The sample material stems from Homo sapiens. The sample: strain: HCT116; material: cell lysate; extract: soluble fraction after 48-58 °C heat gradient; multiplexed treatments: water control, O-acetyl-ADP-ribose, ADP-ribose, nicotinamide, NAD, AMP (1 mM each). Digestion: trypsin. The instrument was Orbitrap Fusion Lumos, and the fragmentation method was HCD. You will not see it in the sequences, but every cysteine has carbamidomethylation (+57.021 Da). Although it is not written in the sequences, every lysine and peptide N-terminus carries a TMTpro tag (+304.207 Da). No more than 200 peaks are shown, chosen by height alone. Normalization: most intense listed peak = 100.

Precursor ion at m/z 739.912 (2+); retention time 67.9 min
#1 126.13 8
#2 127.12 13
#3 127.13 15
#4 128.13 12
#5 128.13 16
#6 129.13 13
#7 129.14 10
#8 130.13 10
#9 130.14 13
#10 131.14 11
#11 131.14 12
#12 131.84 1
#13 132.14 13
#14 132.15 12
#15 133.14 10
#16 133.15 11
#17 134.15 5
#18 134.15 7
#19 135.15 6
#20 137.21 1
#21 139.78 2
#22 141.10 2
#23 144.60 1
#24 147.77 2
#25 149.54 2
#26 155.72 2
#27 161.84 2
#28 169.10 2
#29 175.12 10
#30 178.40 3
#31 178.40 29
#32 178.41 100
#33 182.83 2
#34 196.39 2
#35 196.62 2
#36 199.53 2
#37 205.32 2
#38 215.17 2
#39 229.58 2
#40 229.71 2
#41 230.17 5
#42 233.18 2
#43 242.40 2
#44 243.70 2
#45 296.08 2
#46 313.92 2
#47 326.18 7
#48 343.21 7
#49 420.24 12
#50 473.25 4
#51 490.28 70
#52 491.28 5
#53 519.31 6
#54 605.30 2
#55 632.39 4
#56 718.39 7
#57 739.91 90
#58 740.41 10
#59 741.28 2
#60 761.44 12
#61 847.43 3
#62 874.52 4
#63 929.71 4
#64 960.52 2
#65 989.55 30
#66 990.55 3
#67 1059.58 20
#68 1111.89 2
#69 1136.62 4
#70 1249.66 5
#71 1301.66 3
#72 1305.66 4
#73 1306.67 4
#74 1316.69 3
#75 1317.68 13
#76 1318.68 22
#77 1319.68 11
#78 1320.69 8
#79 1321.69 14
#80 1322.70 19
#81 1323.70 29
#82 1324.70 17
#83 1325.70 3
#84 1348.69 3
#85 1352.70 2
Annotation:
mz,ion
175.12,y1+
343.21,y3+
490.28,y4+
605.30,y5+
718.39,y6+
847.43,y7+
960.52,y8+
1059.58,y9+
420.24,b1+
519.31,b2+
632.39,b3+
761.44,b4+
874.52,b5+
989.55,b6+
1136.62,b7+
326.18,y3-NH3+
473.25,y4-NH3+
739.91,prec++
141.10,internal PA-CO
169.10,internal PA
126.13,tag reporter
127.12,tag reporter
127.13,tag reporter
128.13,tag reporter
128.13,tag reporter
129.13,tag reporter
129.14,tag reporter
130.13,tag reporter
130.14,tag reporter
131.14,tag reporter
131.14,tag reporter
132.14,tag reporter
132.15,tag reporter
133.14,tag reporter
133.15,tag reporter
134.15,tag reporter
134.15,tag reporter
135.15,tag reporter
491.28,y4+ isotope
740.41,prec++ isotope
990.55,b6+ isotope
Assignment: DVLEIDFPAR [0.99]
Mods: only the fixed ones; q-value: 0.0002; Neutral mass: 1477.809 Da; Residues whose order the peaks leave open: P8-A9